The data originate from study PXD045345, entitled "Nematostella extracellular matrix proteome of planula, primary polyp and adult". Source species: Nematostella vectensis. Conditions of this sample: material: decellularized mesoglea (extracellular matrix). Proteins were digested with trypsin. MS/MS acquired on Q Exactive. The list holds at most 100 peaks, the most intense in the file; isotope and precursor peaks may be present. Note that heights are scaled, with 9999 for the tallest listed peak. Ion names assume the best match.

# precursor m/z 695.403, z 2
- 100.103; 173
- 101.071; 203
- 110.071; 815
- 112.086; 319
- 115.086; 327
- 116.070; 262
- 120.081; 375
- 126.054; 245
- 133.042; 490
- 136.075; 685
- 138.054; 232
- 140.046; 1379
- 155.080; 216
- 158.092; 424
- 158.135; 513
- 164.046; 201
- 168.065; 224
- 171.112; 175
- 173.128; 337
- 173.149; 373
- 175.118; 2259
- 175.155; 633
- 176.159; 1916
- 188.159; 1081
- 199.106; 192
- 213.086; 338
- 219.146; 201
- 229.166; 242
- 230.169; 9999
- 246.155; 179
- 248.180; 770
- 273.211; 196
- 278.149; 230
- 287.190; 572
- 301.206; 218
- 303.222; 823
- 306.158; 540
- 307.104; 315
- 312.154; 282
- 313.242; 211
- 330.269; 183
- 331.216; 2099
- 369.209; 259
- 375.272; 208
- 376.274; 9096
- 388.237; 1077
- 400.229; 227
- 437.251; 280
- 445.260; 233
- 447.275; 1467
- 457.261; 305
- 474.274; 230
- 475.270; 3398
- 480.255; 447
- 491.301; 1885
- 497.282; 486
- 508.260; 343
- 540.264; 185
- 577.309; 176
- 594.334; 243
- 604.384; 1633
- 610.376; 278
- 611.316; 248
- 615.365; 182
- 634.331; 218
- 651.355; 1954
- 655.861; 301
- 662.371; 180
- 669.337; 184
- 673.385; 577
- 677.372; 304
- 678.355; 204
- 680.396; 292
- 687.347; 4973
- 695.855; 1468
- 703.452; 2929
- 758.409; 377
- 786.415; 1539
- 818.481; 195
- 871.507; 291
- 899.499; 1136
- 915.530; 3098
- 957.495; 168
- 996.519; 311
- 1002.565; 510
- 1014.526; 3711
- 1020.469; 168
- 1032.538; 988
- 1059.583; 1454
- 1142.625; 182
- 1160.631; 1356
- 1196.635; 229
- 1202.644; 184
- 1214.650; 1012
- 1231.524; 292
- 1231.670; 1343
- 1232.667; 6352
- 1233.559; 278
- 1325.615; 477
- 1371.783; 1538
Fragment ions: 376.274 is y1 | 491.301 is y2 | 604.384 is y3 | 703.452 is y4 | 818.481 is y5 | 915.530 is y6 | 1002.565 is y7 | 1059.583 is y8 | 331.216 is b1 | 388.237 is b2 | 475.270 is b3 | 687.347 is b5 | 786.415 is b6 | 899.499 is b7 | 1014.526 is b8 | 474.274 is y2-NH3 | 457.261 is b3-H2O | 669.337 is b5-H2O | 996.519 is b8-H2O | 303.222 is a1 | 447.275 is a3 | 871.507 is a7 | 213.086 is internal PD | 312.154 is internal PDV | 540.264 is internal PDVLD | 230.169 is cleaved tag
Rank 1: (tmt)-TGSPDVLDK(tmt), probability 0.99
Modifications: a TMT 6/10/11-plex tag on the N-terminus and a TMT 6/10/11-plex tag on K9
Chemical formula: C55[13C]8H106N12[15N]2O20
Intensity explained: 56%
Bonds covered: 8 of 8
Source protein: Uncharacterized protein (NEMVEDRAFT_v1g223229, A7T734)
Protein positions: 474-482
Protein's organism: Nematostella vectensis
Observed mass: 1388.791 Da
Stretches of unproven order: none